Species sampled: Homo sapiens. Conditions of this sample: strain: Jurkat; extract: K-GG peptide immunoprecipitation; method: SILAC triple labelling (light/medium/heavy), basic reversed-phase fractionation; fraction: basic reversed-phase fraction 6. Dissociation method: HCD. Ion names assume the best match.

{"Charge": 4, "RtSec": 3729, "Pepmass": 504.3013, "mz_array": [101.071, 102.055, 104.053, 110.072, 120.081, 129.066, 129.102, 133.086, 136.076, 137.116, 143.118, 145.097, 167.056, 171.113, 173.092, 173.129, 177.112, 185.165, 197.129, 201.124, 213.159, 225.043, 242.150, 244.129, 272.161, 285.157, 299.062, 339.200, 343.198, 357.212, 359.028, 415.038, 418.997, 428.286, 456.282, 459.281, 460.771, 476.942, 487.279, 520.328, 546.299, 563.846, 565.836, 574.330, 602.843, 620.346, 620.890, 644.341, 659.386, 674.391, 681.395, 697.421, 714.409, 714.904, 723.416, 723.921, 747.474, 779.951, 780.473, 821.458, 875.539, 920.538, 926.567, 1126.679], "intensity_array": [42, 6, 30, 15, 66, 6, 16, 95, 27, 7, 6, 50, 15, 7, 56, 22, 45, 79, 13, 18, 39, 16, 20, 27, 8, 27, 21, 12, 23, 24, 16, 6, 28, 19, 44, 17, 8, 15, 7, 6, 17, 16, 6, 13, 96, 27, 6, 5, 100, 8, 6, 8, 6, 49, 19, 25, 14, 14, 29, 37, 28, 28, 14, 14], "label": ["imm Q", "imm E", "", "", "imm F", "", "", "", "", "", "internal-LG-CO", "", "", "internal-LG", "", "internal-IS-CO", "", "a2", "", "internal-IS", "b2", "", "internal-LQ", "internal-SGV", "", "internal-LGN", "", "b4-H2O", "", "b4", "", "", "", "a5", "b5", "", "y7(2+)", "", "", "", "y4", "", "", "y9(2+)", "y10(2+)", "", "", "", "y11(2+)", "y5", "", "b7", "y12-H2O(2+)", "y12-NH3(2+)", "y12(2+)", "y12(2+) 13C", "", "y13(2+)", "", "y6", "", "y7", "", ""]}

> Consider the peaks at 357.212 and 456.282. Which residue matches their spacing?
A residue mass of 99.068, that of valine (V), matches the observed gap of 99.070.

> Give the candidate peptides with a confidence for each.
{"VISGVLQLGNIVFKKERN": "near certain"}

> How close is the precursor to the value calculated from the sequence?
The m/z should be 504.3007 in theory, so the error is +1.3 ppm.